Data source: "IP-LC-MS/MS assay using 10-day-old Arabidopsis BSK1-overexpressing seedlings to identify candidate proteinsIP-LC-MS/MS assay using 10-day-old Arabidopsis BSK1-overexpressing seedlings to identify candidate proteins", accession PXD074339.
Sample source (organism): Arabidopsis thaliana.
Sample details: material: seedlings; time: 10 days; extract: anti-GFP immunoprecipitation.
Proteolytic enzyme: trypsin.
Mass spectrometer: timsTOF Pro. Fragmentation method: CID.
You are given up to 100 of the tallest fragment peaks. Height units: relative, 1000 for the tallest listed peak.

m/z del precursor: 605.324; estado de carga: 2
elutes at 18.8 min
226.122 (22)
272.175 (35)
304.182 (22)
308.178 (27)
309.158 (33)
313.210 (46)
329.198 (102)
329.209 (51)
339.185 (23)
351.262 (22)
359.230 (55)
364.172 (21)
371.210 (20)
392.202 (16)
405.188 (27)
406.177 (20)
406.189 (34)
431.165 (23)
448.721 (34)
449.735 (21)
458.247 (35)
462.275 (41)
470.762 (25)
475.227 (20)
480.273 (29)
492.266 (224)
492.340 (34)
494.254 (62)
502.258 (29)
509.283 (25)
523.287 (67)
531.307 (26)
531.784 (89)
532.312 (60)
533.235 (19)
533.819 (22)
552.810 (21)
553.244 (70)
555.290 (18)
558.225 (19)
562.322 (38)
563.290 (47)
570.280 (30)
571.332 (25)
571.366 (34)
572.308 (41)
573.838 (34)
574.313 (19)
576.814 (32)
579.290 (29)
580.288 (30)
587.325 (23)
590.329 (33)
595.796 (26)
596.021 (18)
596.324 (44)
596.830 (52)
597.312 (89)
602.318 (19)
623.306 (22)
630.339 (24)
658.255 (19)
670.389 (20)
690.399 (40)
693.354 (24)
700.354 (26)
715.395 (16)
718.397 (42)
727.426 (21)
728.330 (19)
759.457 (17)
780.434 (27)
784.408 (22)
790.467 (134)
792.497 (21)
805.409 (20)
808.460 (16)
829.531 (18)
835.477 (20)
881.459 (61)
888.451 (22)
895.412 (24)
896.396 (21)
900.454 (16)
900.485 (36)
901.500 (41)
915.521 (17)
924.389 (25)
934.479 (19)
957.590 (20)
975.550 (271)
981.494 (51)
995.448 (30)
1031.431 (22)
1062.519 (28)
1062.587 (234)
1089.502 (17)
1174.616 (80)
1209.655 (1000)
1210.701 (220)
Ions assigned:
- y3, 329.198
- y4, 492.266
- y6, 790.467
- y8, 975.550
- y9, 1062.587
- b6, 718.397
- b7, 881.459
- y4-NH3, 475.227
- y7-NH3, 901.500
- y9-NH3(2+), 523.287
- a6, 690.399
- prec-H2O(2+), 596.324
- prec, 1209.655
- internal GQK(cam), 371.210
- internal K(cam)IY, 462.275
- prec-H2O(2+) 13C, 596.830
Peptide matches:
  FSGQK(cam)IYPGR [70%]
Neutral mass: 1208.633 Da